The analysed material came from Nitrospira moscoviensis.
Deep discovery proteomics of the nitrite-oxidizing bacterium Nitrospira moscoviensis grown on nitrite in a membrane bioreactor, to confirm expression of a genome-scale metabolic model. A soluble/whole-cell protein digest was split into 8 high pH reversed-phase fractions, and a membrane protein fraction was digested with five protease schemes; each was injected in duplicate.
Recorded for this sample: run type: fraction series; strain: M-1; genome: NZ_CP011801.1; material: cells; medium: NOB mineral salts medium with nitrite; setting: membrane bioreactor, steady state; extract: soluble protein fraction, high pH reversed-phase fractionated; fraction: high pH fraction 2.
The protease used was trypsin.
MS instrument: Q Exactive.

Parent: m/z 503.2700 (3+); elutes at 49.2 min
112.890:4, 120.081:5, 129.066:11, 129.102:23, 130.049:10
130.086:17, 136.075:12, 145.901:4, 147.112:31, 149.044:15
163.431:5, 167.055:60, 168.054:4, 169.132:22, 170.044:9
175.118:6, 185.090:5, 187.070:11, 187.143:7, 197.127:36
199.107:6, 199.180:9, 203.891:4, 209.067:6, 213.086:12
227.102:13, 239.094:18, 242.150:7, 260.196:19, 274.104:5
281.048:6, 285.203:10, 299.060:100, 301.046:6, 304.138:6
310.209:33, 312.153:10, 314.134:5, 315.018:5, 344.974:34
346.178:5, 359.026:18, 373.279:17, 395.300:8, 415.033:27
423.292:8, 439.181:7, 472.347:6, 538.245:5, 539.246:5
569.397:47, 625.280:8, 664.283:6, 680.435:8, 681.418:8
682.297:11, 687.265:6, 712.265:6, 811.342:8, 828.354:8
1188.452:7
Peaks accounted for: y1-H2O at 129.102, y1-NH3 at 130.086, y1 at 147.112, a2 at 169.132, y3++ at 187.143, b2 at 197.127, y2 at 260.196, ESG internal at 274.104, y5++ at 285.203, PVL internal at 310.209, b3 at 312.153, PES internal at 314.134, y3 at 373.279, PVLI internal at 423.292, PDPE internal at 439.181, y4 at 472.347, b5 at 538.245, y5 at 569.397, b6 at 625.280, b7-H2O at 664.283, y6-NH3 at 680.435, b7 at 682.297, b8 at 811.342
Best candidate: VPDPESGEQPVLIK (confidence 98%)
PTMs: none; Error: -3.2 ppm; Share of listed intensity explained: 41%; Bond coverage: 11 of 13; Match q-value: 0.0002; Organism: Nitrospira moscoviensis; Observed mass: 1506.788 Da